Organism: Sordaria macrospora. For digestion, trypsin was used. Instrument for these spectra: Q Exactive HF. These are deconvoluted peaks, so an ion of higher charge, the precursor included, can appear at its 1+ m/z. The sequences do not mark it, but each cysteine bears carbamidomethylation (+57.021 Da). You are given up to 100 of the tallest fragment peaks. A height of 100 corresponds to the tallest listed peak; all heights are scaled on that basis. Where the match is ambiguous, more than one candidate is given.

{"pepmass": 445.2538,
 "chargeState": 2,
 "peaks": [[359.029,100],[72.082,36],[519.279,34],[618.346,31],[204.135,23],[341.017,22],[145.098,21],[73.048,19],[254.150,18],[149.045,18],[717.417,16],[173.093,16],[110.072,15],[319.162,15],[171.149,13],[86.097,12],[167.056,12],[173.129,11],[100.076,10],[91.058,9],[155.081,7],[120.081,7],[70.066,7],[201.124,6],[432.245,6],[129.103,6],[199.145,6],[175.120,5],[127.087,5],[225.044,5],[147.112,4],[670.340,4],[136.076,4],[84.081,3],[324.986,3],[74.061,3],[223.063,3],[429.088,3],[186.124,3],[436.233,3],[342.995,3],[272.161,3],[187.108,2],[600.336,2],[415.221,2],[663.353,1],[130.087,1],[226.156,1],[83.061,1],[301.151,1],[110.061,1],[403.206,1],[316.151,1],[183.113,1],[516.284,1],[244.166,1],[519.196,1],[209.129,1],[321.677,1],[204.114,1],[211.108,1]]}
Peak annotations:
immonium V	72.082
immonium T	74.061
immonium K-NH3	84.081
immonium L/I	86.097
y1-H2O	129.103
y1-NH3	130.087
a2	145.098
y1	147.112
b2-H2O	155.081
int(VV-CO)	171.149
b2	173.093
int(TV-CO)	173.129
int(TV-H2O)	183.113
y2-H2O	186.124
y2-NH3	187.108
int(VV)	199.145
int(TV)	201.124
y2	204.135
a3	244.166
b3-H2O	254.150
b3	272.161
y3-H2O	301.151
int(SLD)	316.151
y3	319.162
y4-NH3	415.221
y4	432.245
y5	519.279
y6-H2O	600.336
y6	618.346
y7	717.417
Proposed sequence: ATVVSLDGK
Match probability: 99%
Modified residues: none; Formula: C38H68N10O14; Calculated monoisotopic mass: 888.4916 Da; Error: +1.6 ppm; Explained intensity: 53%; Bond coverage: 7 of 8; Protein's organism: Sordaria macrospora; Order not fixed by the main ion series: A1-T2